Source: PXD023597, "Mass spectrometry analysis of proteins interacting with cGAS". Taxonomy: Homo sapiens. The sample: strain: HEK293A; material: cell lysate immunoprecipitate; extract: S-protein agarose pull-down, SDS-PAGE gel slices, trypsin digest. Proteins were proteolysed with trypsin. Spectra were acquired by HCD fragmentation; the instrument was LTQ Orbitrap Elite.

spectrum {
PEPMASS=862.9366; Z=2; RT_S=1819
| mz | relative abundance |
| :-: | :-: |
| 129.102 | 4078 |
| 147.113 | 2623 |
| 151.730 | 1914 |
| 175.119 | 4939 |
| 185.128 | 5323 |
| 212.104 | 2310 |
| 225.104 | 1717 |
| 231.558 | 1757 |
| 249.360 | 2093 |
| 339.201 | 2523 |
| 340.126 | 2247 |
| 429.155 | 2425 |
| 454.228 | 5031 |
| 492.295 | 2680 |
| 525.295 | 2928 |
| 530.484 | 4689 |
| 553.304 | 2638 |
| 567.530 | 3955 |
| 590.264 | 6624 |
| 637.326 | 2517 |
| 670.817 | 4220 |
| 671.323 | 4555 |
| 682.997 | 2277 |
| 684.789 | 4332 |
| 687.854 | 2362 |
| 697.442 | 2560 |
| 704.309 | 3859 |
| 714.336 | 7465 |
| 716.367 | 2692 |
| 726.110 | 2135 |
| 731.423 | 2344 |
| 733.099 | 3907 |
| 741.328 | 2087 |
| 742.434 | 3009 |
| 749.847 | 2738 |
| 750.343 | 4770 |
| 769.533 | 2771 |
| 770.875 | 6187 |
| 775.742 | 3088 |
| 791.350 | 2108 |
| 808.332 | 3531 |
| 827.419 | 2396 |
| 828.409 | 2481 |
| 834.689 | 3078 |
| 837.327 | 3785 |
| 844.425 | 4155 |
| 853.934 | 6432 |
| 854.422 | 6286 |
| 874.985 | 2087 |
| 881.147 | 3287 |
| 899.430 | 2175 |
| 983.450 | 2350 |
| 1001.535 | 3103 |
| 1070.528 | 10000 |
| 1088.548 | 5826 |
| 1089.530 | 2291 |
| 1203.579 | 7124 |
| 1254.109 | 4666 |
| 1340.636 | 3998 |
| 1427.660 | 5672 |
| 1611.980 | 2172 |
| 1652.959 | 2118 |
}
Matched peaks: 175.119 [y1+]; 492.295 [y4+]; 742.434 [y6+]; 1001.535 [y9+]; 1088.548 [y10+]; 1203.579 [y11+]; 1340.636 [y12+]; 670.817 [y12++]; 1427.660 [y13+]; 714.336 [y13++]; 770.875 [y14++]; 827.419 [y15++]; 185.128 [b2+]; 637.326 [b6+]; 983.450 [b10+]; 1070.528 [y10-H2O+]; 853.934 [precursor-H2O++]; 854.422 [precursor-NH3++]; 340.126 [int(SHD)]; 671.323 [y12++ M+1]
Top candidate: ALLSHDSGSDHLAFVR
Est. probability: 99%
PTMs: none
Elemental formula: C75H117N23O24
Explained intensity: 43%
Order taken from the database: G8-D10, H11-L12, A13-V15